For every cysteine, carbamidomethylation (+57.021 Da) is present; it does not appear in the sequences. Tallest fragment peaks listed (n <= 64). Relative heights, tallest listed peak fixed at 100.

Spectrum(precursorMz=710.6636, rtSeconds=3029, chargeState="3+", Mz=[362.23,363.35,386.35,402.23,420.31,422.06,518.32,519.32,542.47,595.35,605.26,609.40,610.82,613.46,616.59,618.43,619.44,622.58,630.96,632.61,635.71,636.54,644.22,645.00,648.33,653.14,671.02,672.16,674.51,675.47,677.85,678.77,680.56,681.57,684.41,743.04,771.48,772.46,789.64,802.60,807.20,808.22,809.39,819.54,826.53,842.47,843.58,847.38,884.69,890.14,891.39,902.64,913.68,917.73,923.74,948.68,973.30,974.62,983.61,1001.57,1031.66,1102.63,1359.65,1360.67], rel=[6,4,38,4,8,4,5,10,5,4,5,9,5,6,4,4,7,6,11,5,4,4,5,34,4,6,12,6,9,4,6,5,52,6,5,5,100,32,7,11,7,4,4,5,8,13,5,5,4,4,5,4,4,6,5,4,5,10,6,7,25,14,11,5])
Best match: GQVGGDVNVEM(+15.99)DAAPGVDLS(+27.99)R
Posterior probability: 85%
PTMs: oxidation on M11 and formylation on S20 | Calculated monoisotopic mass: 2128.9695 Da | Backbone bonds with an ion: 10 of 20 | Measured neutral mass: 2128.969 Da
Identified fragments: y4 at 518.32, y6 at 674.51, y7 at 771.48, y8 at 842.47, y9 at 913.68, y12^2 at 653.14, y18^2 at 923.74, y19^2 at 973.30, b7 at 613.46, b9 at 826.53, b11 at 1102.63, b12^2 at 609.40, b13^2 at 645.00, b14 at 1359.65, b14^2 at 680.56, b7-18 at 595.35, y7^2 or y3-17 at 386.35, y6+i at 675.47, y7+i at 772.46, y8+i at 843.58, b14+i at 1360.67

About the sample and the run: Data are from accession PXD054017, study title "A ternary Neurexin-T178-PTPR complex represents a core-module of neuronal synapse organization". The study's record names Mus musculus and Rattus norvegicus. Experimental condition: material: brain membrane fraction; treatment: affinity purification with anti-XKR6; method: Orbitrap Elite, CID top10. Enzyme: trypsin. Fragment masses are of low resolution, good to about 0.5 m/z.